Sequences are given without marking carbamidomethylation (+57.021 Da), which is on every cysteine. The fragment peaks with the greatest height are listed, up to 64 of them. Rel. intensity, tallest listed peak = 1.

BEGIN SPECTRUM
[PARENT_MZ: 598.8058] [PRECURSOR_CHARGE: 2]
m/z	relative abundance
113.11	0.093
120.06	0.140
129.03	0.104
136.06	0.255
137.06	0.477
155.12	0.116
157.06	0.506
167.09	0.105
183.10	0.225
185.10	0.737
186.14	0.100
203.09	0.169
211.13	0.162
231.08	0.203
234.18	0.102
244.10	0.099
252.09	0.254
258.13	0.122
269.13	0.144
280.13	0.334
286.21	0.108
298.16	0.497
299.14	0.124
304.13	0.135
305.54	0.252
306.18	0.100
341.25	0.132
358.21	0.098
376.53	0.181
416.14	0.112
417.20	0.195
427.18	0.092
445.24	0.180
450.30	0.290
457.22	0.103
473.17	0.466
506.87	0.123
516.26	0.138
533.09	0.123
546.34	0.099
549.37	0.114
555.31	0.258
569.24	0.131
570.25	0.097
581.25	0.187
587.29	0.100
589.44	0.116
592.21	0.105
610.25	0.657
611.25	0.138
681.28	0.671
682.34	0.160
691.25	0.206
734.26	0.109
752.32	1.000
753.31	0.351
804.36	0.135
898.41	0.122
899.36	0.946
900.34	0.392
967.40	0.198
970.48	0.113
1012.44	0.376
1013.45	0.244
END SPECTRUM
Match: SPLFAAHGGSSR[Label:13C(6)15N(4)]
Estimated probability: 99%
Mods: a heavy SILAC label on R12
Molecular formula: C45[13C]6H79N13[15N]4O16
Precursor error: -0.2 ppm
Protein's organism: Homo sapiens
Precursor neutral mass: 1195.597 Da
Assignments:
y1	185.10
y4	416.14
y5	473.17
y6	610.25
y7	681.28
y8	752.32
y9	899.36
y9 2+	450.30
y10	1012.44
y11 2+	555.31
b3	298.16
b4	445.24
b5	516.26
b6	587.29
y6-H2O	592.21
b3-H2O	280.13
b4-H2O	427.18
b6-H2O	569.24
a2	157.06
a4	417.20
y1-H2O or b2-H2O	167.09
y10 2+ or b11 2+	506.87
imm. F	120.06
y6 isotope	611.25
y7 isotope	682.34
y8 isotope	753.31
y9 isotope	900.34
y10 isotope	1013.45

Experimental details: The material is from Homo sapiens. Data were collected on Orbitrap Fusion. Low-resolution MS/MS; allow 0.5 m/z on fragment masses.